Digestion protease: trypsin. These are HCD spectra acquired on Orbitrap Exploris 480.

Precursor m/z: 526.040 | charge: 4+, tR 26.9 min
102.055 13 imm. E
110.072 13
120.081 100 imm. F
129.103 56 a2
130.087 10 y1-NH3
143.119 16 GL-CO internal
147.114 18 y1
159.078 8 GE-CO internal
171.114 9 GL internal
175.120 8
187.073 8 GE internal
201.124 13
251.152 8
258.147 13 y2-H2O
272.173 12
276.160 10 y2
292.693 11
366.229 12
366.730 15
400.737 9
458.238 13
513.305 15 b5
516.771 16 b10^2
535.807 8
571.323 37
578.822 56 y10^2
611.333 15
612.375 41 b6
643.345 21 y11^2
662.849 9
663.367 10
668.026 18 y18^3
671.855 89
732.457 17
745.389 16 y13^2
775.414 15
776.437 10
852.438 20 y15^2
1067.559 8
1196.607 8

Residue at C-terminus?
Lysine (K).

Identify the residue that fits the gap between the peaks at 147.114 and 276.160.
That is a gap of 129.046, so it matches glutamate (E) (residue mass 129.043).

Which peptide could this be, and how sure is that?
VGLKDVFGESGRPQELLEK, 99%